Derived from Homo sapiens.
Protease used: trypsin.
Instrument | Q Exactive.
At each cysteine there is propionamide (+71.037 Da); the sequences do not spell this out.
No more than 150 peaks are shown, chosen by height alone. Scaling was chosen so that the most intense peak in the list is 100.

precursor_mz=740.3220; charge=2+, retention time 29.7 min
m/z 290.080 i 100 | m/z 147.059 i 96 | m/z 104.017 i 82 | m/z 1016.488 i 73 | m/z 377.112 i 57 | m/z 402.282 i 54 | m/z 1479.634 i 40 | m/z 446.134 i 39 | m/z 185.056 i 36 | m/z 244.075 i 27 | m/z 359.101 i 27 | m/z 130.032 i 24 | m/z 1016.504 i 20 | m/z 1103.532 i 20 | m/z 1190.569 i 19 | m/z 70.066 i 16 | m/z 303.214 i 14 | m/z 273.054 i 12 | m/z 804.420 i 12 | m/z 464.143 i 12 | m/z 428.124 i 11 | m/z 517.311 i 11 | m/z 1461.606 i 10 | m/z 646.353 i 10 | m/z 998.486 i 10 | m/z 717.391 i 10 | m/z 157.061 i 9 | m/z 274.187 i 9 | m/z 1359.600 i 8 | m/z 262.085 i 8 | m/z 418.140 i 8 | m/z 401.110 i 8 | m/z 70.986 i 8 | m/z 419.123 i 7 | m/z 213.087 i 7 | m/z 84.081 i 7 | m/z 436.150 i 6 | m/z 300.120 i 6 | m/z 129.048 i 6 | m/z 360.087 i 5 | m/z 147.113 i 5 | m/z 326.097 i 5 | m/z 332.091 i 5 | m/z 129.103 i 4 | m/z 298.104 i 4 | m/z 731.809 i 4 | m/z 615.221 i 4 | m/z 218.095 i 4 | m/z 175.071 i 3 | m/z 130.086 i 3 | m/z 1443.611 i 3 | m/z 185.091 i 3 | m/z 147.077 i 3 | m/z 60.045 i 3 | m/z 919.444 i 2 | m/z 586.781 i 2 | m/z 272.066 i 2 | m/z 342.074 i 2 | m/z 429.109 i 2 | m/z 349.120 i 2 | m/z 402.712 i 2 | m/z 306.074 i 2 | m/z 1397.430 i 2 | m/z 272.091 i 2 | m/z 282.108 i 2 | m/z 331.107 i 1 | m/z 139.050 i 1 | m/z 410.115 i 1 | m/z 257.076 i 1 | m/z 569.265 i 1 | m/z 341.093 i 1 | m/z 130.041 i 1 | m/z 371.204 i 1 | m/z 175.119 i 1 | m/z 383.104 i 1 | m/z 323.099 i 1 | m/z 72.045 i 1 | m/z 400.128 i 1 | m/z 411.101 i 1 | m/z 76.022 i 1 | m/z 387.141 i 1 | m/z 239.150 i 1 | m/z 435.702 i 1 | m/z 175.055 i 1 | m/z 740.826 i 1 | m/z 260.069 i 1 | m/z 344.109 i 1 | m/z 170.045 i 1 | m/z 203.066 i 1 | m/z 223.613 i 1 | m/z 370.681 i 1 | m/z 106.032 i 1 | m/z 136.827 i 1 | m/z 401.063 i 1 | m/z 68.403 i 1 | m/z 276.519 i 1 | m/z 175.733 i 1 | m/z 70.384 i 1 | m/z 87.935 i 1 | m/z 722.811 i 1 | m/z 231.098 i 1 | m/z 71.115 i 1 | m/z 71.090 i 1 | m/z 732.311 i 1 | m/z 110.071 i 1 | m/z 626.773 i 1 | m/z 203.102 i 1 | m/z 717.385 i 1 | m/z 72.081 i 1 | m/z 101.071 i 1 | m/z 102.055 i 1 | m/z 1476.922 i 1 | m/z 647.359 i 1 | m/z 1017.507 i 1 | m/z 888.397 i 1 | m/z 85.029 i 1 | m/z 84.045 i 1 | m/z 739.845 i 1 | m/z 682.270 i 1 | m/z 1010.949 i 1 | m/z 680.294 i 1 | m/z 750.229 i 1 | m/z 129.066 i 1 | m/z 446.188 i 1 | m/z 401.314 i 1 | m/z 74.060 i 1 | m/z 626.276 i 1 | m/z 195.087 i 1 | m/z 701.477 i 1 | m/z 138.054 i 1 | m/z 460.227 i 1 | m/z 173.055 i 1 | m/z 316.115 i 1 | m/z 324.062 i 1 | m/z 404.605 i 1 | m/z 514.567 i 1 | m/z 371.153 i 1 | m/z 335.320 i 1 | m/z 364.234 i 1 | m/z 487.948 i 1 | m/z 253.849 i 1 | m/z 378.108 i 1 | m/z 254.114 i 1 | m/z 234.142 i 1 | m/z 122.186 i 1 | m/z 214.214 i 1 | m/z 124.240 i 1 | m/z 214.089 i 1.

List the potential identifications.
  CDSSPDSAEDVRK - 0.99

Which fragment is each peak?
290.080 [b2] | 147.059 [a1] | 377.112 [b3] | 402.282 [y3] | 1479.634 [p] | 446.134 [b4-H2O] | 185.056 [int. DS-H2O] | 359.101 [b3-H2O] | 1016.504 [y9] | 1103.532 [y10] | 1190.569 [y11] | 70.066 [imm P] | 303.214 [y2] | 804.420 [y7] | 464.143 [b4] | 517.311 [y4] | 646.353 [y5] | 998.486 [y9-H2O] | 717.391 [y6] | 157.061 [int. SS-H2O] | 262.085 [a2] | 213.087 [int. PD] | 84.081 [imm K-NH3] | 436.150 [a4] | 300.120 [int. SPD] | 147.113 [y1] | 129.103 [y1-H2O] | 298.104 [int. AED-H2O] | 731.809 [p-NH3++] | 175.071 [int. SS] | 130.086 [y1-NH3] | 185.091 [int. SP] | 147.077 [int. SS-CO] | 60.045 [imm S] | 919.444 [y8] | 586.781 [y11-H2O++] | 272.066 [b2-H2O] | 349.120 [a3] | 402.712 [y7++] | 282.108 [int. SPD-H2O] | 371.204 [int. DVR] | 203.066 [int. DS] | 732.311 [p-NH3++ isotope] | 72.081 [imm V] | 102.055 [imm E] | 647.359 [y5 isotope] | 1017.507 [y9 isotope] | 84.045 [imm E-H2O] | 460.227 [y8++] | 316.115 [int. AED] | 371.153 [int. PDSA] | 214.089 [int. PD isotope]

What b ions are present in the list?
b2, b3 and b4.

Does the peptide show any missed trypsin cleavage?
1 (after R12).

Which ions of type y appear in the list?
y1, y2, y3, y4, y5, y6, y7, y8, y9, y10 and y11.

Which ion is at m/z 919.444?
The annotation at m/z 919.444 is y8, which stands for the last 8 residues (DSAEDVRK), charge 1+.